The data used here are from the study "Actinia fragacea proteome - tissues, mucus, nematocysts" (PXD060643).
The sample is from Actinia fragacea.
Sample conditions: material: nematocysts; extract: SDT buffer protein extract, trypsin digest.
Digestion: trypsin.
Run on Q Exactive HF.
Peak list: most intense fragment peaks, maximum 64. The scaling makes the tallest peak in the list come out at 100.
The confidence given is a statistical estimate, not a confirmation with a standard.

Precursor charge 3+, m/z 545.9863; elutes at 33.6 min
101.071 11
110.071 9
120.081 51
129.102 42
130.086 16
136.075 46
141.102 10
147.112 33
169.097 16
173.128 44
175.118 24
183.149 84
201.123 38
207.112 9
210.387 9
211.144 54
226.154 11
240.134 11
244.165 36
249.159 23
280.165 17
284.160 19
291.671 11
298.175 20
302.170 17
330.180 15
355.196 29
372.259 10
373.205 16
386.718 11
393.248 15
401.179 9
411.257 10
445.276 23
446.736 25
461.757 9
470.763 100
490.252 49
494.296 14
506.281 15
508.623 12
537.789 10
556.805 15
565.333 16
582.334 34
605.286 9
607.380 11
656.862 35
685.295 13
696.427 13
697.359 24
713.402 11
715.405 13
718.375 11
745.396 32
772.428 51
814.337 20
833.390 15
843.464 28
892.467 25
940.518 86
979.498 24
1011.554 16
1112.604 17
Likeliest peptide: IPISITAPAGSQQKPK
Confidence: almost certain, 99%
Modifications: none | Molecular formula: C73H126N20O22 | Theoretical neutral mass: 1634.9356 Da | Precursor error: +0.9 ppm | Bond coverage: 12 of 15 | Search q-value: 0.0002 | Protein match: Uncharacterized protein LOC116292758 (LOC116292758, A0A6P8HTF7) | Location: 744-759 | Measured neutral mass: 1634.937 Da | Stretches of unproven order: I1-P2, S11-Q13
Fragment ions:
- y(1), 147.112
- y(2), 244.165
- y(3), 372.259
- y(6), 715.405
- y(7), 772.428
- y(7)^2, 386.718
- y(8), 843.464
- y(9), 940.518
- y(9)^2, 470.763
- y(10), 1011.554
- y(10)^2, 506.281
- y(11), 1112.604
- y(11)^2, 556.805
- y(13)^2, 656.862
- y(14)^2, 713.402
- b(2), 211.144
- b(4), 411.257
- b(7), 696.427
- y(1)-H2O, 129.102
- y(1)-NH3, 130.086
- y(2)-H2O, 226.154
- y(9)-H2O^2, 461.757
- b(4)-H2O, 393.248
- b(6)-H2O, 607.380
- a(2), 183.149
- AP-CO internal, 141.102
- AP internal, 169.097
- IS-CO internal, 173.128
- IS internal, 201.123
- APA internal, 240.134
- PIS-H2O internal, 280.165
- SIT-H2O internal, 284.160
- PIS internal, 298.175
- SIT internal, 302.170
- SITA internal, 373.205
- GSQQ internal, 401.179
- immonium Q, 101.071